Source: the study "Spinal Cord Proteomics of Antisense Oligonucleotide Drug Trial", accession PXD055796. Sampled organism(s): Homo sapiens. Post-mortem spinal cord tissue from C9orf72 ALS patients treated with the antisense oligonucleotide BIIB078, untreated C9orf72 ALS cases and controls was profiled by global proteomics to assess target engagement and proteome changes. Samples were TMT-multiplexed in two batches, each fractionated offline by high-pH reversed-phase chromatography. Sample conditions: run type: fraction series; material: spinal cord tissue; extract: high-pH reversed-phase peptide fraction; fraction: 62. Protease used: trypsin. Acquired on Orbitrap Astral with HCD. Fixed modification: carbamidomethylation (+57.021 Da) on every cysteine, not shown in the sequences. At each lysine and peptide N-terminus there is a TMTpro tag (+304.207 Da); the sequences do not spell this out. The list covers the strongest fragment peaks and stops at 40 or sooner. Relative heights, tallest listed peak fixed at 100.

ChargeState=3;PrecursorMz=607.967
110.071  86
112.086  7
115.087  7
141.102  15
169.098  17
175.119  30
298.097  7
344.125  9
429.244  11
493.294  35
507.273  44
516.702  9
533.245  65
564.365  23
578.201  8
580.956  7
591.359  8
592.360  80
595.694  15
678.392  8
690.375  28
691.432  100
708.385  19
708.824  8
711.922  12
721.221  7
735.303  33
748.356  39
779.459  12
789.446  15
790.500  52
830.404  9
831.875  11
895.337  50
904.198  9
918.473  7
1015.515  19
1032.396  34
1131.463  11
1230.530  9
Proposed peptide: TSVVVHCSDGWDR (confidence 0.99)
Formula: C71[13C]7H121N21[15N]2O25S | Explained intensity: 66% | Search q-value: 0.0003 | Observed mass: 1820.879 Da | Residues the ladder does not order: S8-D9, G10-D12
Assigned peaks:
mz,ion
110.071,imm H
112.086,imm R-NH3
175.119,y1
298.097,int(HC)
493.294,b2
516.702,y8²⁺
533.245,y4
564.365,a3
592.360,b3
691.432,b4
708.824,y12²⁺
735.303,y6
790.500,b5
895.337,y7
1032.396,y8
1131.463,y9
1230.530,y10